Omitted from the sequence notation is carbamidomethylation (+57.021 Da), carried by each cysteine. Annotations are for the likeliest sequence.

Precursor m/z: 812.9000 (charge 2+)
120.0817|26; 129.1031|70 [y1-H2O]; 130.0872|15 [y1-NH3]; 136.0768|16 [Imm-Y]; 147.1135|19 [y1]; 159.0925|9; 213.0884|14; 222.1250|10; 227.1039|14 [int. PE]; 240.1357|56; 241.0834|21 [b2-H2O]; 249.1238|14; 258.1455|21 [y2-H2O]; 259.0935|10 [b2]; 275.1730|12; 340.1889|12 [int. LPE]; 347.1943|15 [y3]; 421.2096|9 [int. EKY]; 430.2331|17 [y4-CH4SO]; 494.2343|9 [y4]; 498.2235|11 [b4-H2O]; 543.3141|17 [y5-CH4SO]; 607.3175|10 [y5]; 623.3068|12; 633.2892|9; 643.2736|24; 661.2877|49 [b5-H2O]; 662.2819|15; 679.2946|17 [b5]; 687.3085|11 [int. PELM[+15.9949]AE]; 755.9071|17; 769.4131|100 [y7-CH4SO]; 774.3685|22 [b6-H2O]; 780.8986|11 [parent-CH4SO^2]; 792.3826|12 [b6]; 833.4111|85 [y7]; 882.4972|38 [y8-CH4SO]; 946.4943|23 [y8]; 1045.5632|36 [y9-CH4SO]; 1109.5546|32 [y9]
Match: EEEKYLPELM[+15.9949]AEK, probability 99%
Modifications: oxidation on M10; Chemical formula: C71H113N15O26S; Calculated mass: 1623.7702 Da; Error: +9.4 ppm; Share of listed intensity explained: 77%; Protein: KH domain-containing, RNA-binding, signal transduction-associated protein 2 (KHDRBS2, Q5VWX1); Residues: 2-14; Precursor neutral mass: 1623.785 Da; Residues whose order the peaks leave open: E3-K4, P7-E8, A11-E12

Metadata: The sample under study is from Homo sapiens. Digestion protease: trypsin. The peptide ions were fragmented by HCD.